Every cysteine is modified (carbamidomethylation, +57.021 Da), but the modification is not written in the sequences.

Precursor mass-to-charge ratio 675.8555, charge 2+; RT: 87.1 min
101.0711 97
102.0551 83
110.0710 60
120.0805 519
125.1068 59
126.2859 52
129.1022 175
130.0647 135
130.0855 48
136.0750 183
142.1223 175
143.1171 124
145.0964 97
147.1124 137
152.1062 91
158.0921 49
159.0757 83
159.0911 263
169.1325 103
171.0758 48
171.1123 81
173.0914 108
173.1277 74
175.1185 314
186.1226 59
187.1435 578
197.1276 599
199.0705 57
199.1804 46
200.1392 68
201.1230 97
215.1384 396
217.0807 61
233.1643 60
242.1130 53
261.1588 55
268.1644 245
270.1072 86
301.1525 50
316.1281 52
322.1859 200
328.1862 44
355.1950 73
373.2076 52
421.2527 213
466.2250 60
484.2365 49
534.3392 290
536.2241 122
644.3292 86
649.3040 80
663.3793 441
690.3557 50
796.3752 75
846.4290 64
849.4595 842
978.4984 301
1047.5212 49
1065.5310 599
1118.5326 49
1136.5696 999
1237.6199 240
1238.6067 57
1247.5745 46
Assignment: LTASEWELVFR - weak, 50%; LTASEWEIVFR - weak, 50%
The sequence fits with Ile and with Leu.
Observed mass: 1349.696 Da
Matched peaks under the best match: 175.1185 y1, 322.1859 y2, 421.2527 y3, 534.3392 y4, 663.3793 y5, 849.4595 y6, 978.4984 y7, 1065.5310 y8, 1136.5696 y9, 1237.6199 y10, 215.1384 b2, 373.2076 b4, 158.0921 y1-NH3, 1047.5212 y8-H2O, 197.1276 b2-H2O, 268.1644 b3-H2O, 355.1950 b4-H2O, 484.2365 b5-H2O, 187.1435 a2, 145.0964 internal-TA-CO, 159.0757 internal-AS, 173.0914 internal-TA, 199.0705 internal-SE-H2O, 217.0807 internal-SE, 316.1281 internal-EW, 102.0551 immonium E, 120.0805 immonium F, 159.0911 immonium W

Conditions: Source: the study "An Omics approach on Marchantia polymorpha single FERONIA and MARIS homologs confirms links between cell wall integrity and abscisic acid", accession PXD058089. Biological source: Marchantia polymorpha. Sample conditions: run type: fraction series; material: thallus with rhizoids; pooled conditions: Tak-1, Tak-2, Mpfer-1, Mpmri-1; extract: strong cation exchange fractionation; fraction: SCX fraction 8. Protein cleavage by trypsin. Note that the data were acquired on Q Exactive Plus with HCD fragmentation.